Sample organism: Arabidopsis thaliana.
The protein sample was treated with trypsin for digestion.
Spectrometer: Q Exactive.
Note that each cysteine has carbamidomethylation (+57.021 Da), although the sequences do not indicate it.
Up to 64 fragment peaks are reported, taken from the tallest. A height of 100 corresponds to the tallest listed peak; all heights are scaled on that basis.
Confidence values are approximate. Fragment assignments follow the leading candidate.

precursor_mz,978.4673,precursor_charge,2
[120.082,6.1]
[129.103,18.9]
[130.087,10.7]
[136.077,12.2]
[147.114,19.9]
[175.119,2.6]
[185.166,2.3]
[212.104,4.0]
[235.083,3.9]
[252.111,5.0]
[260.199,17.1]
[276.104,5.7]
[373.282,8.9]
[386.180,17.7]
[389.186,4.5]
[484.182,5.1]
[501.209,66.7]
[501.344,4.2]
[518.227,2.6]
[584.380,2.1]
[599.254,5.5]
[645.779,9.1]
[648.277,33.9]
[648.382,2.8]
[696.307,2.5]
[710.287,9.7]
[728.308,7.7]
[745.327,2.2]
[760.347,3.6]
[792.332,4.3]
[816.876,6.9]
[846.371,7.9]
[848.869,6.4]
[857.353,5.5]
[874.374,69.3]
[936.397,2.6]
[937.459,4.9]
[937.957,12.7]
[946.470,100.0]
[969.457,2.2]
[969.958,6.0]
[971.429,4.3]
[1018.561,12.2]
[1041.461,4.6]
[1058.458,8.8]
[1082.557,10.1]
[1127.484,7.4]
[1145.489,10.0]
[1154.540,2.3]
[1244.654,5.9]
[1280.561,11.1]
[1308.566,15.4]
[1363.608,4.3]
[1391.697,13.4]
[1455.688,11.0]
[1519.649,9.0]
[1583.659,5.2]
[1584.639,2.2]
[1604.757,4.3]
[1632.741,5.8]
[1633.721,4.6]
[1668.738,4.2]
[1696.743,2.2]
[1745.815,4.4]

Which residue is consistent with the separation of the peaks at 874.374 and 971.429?
The spacing of 97.055 matches proline (P), whose residue mass is 97.053.

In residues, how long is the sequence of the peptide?
Peptide length = 16 residues.

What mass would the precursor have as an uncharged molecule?
Result 1954.920 Da; calc: (m/z − 1.00728) × 2.

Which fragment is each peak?
y1+ = 147.11 | y2+ = 260.20 | y3+ = 373.28 | y4+ = 501.34 | y5+ = 648.38 | y9+ = 1082.56 | b3+ = 386.18 | b4+ = 501.21 | b5+ = 648.28 | b6+ = 745.33 | b7+ = 874.37 | b8+ = 971.43 | b9+ = 1058.46 | b10+ = 1145.49 | b11+ = 1308.57 | b12++ = 728.31 | b13+ = 1583.66 | b13++ = 792.33 | b14+ = 1696.74 | b14++ = 848.87 | y1-H2O+ = 129.10 | y1-NH3+ = 130.09 | y5-CH4SO+ = 584.38 | y9-CH4SO+ = 1018.56 | y11-CH4SO+ = 1244.65 | y14-NH3+ = 1668.74 | b4-NH3+ = 484.18 | b7-NH3+ = 857.35 | b10-H2O+ = 1127.48 | b11-H2O++ = 645.78 | b13-CH4SO+ = 1519.65 | b14-CH4SO+ = 1632.74 | b15-CH4SO+ = 1745.82 | a11+ = 1280.56 | p-CH4SO++ = 946.47 | p-H2O++ = 969.46 | p-NH3++ = 969.96 | internal M(ox)Q = 276.10 | internal M(ox)QL = 389.19 | internal PSSYM(ox)Q = 710.29 | immonium F = 120.08 | immonium Y = 136.08

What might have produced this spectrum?
RNDDFPEPSSYM(ox)QLLK - 99%

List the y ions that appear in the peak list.
y1, y2, y3, y4, y5 and y9.

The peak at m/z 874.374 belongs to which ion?
m/z 874.374 is due to b7+, that is, the first 7 residues (RNDDFPE), charge 1+.